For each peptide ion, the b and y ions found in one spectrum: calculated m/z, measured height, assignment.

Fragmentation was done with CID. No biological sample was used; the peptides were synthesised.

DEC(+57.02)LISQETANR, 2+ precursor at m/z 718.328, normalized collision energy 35
1261.54, 5 "b11"
1191.58, 2 "y10"
1147.49, 10 "b10"
1076.46, 12 "b9"
1031.55, 9 "y9"
975.41, 14 "b8"
918.46, 31 "y8"
846.37, 6 "b7"
805.38, 100 "y7"
631.28, 54 "b5"
596.29, 19 "y10++"
590.29, 18 "y5"
518.19, 27 "b4"
461.25, 20 "y4"
405.11, 12 "b3"
360.20, 12 "y3"
289.16, 9 "y2"
245.08, 1 "b2"

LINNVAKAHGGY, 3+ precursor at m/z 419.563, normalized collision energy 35
802.42, 1 "y8"
703.35, 5 "y7"
632.32, 1 "y6"
572.30, 24 "y11++"
538.30, 2 "b11++"
515.76, 100 "y10++"
509.79, 1 "b10++"
504.22, 1 "y5"
458.74, 2 "y9++"
401.71, 3 "y8++"
352.18, 1 "y7++"
227.18, 7 "b2"
182.08, 1 "y1"

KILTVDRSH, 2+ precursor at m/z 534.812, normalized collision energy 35
940.52, 32 "y8"
913.55, 21 "b8"
827.44, 100 "y7"
826.51, 10 "b7"
714.35, 66 "y6"
670.41, 26 "b6"
613.31, 30 "y5"
555.39, 11 "b5"
514.24, 49 "y4"
470.76, 43 "y8++"
457.28, 19 "b8++"
456.32, 7 "b4"
414.22, 20 "y7++"
413.76, 4 "b7++"
399.21, 28 "y3"
357.68, 7 "y6++"
355.27, 19 "b3"
335.71, 1 "b6++"
307.16, 3 "y5++"
257.62, 2 "y4++"
243.11, 9 "y2"
242.19, 11 "b2"
228.66, 1 "b4++"
156.08, 13 "y1"

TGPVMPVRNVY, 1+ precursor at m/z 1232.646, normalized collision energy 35
1131.60, 15 "y10"
1074.58, 14 "y9"
1051.57, 100 "b10"
977.52, 5 "y8"
952.50, 50 "b9"
878.46, 19 "y7"
838.46, 36 "b8"
747.41, 27 "y6"
682.36, 7 "b7"
650.36, 3 "y5"
583.29, 3 "b6"
551.29, 7 "y4"
486.24, 4 "b5"
395.19, 3 "y3"

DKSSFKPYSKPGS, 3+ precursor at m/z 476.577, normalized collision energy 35
735.37, 40 "y7"
693.36, 16 "b6"
661.84, 3 "b12++"
638.31, 10 "y6"
592.80, 100 "y11++"
584.80, 5 "b10++"
565.26, 11 "b5"
549.28, 18 "y10++"
505.77, 4 "y9++"
432.23, 37 "y8++"
418.19, 2 "b4"
395.71, 1 "b7++"
388.22, 2 "y4"
368.19, 63 "y7++"
347.18, 1 "b6++"
331.16, 3 "b3"
260.12, 11 "y3"
244.13, 9 "b2"
209.60, 9 "b4++"

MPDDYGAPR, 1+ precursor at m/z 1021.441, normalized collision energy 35
890.40, 1 "y8"
793.35, 28 "y7"
750.28, 4 "b7"
679.24, 4 "b6"
678.32, 55 "y6"
563.29, 100 "y5"
400.23, 2 "y4"

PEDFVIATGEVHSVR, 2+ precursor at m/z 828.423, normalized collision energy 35
1481.73, 11 "b14"
1429.74, 2 "y13"
1382.66, 4 "b13"
1314.72, 7 "y12"
1295.63, 13 "b12"
1167.65, 21 "y11"
1158.57, 8 "b11"
1068.58, 84 "y10"
1059.50, 11 "b10"
955.50, 100 "y9"
930.46, 2 "b9"
884.46, 58 "y8"
873.44, 7 "b8"
783.41, 60 "y7"
779.90, 7 "y14++"
772.39, 19 "b7"
741.37, 3 "b14++"
726.39, 12 "y6"
715.38, 16 "y13++"
701.35, 24 "b6"
691.83, 3 "b13++"
657.86, 7 "y12++"
648.32, 3 "b12++"
597.35, 17 "y5"
588.27, 34 "b5"
584.33, 3 "y11++"
534.79, 2 "y10++"
498.28, 17 "y4"
489.20, 14 "b4"
478.25, 1 "y9++"
361.22, 10 "y3"
342.13, 26 "b3"
274.19, 4 "y2"

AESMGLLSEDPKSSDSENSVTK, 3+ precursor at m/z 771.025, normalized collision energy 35
1278.62, 3 "y12"
1055.99, 100 "y20++"
1053.47, 2 "y10"
1033.45, 11 "b10"
1012.48, 22 "y19++"
966.44, 1 "y9"
946.96, 68 "y18++"
918.42, 18 "b9"
882.39, 2 "b17++"
879.41, 2 "y8"
861.91, 69 "y16++"
805.36, 76 "y15++"
789.38, 3 "b8"
764.38, 2 "y7"
761.85, 14 "y14++"
716.83, 1 "b14++"
702.35, 9 "b7"
697.33, 13 "y13++"
677.35, 1 "y6"
639.81, 74 "y12++"
591.29, 2 "y11++"
589.27, 6 "b6"
419.16, 1 "b4"
288.12, 3 "b3"

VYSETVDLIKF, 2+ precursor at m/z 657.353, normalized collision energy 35
1214.63, 3 "y10"
1148.62, 17 "b10"
1051.57, 85 "y9"
1020.52, 93 "b9"
964.53, 9 "y8"
907.44, 13 "b8"
835.49, 18 "y7"
794.36, 7 "b7"
734.44, 12 "y6"
679.33, 16 "b6"
635.38, 26 "y5"
607.82, 3 "y10++"
580.26, 5 "b5"
574.81, 24 "b10++"
526.29, 3 "y9++"
520.35, 10 "y4"
479.21, 5 "b4"
407.27, 11 "y3"
350.17, 5 "b3"
294.18, 100 "y2"
263.14, 26 "b2"

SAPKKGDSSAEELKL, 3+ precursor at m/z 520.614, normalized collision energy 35
1048.52, 2 "y10"
876.47, 7 "y8"
858.43, 2 "b9"
789.44, 4 "y7"
771.40, 5 "b8"
736.90, 14 "y14++"
714.87, 67 "b14++"
702.40, 18 "y6"
701.38, 74 "y13++"
684.37, 9 "b7"
652.86, 6 "y12++"
650.82, 72 "b13++"
631.37, 15 "y5"
594.28, 59 "b12++"
588.81, 9 "y11++"
569.34, 5 "b6"
529.76, 6 "b11++"
524.76, 2 "y10++"
512.32, 42 "b5"
502.32, 70 "y4"
496.25, 100 "y9++"
465.24, 13 "b10++"
438.74, 11 "y8++"
395.22, 2 "y7++"
386.20, 11 "b8++"
384.22, 3 "b4"
373.28, 24 "y3"
351.71, 3 "y6++"
342.69, 13 "b7++"
316.19, 2 "y5++"
285.17, 1 "b6++"
260.20, 10 "y2"
256.66, 1 "b5++"
256.13, 2 "b3"
187.14, 6 "y3++"
159.08, 3 "b2"